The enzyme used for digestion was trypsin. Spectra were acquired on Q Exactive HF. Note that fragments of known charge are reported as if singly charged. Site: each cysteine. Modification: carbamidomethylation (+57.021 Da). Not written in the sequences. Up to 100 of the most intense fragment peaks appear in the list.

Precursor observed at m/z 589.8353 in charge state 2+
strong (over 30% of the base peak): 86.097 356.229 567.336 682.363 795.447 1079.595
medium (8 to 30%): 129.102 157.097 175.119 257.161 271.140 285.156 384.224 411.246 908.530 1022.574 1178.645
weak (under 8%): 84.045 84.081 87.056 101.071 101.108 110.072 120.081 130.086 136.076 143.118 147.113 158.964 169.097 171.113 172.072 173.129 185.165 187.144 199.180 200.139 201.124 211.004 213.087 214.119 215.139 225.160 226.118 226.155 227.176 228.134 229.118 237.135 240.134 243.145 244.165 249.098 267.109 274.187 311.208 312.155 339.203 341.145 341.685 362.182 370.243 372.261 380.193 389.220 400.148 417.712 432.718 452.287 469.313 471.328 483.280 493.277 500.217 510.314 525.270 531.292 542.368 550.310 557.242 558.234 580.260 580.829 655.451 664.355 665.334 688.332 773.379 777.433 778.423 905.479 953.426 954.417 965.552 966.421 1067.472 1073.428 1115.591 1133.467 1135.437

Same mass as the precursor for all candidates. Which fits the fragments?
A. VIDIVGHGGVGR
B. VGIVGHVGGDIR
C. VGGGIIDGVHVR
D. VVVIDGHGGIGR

VGGGIIDGVHVR (C). Compare the matched b and y ions: 2 for A, 4 for B, 18 for C and 5 for D.

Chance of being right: 0.99
Annotation: 795.447 is y(7) | 682.363 is y(6) | 567.336 is y(5) | 86.097 is imm L/I | 356.229 is a(5) | 1079.595 is y(11) | 285.156 is internal GGGI | 271.140 is b(4) | 1022.574 is y(10) | 257.161 is y(2)-NH3 | 384.224 is b(5) | 129.102 is a(2) | 908.530 is y(8) | 411.246 is y(3) | 175.119 is y(1) | 157.097 is b(2) | 965.552 is y(9) | 243.145 is a(4) | 214.119 is b(3) | 199.180 is internal II-CO | 228.134 is internal GGI | 143.118 is internal GI-CO | 274.187 is y(2) | 110.072 is imm H | 483.280 is y(9)^2 | 510.314 is y(4) | 229.118 is internal ID | 227.176 is internal II | 778.423 is y(7)-NH3 | 172.072 is internal GGG | 201.124 is internal ID-CO | 171.113 is internal GI | 905.479 is b(10) | 531.292 is y(11)-H2O^2 | 664.355 is y(6)-H2O | 550.310 is y(5)-NH3 | 777.433 is y(7)-H2O | 237.135 is internal VH | 580.829 is prec-H2O^2 | 389.220 is y(7)-H2O^2 | 341.685 is y(6)^2 | 665.334 is y(6)-NH3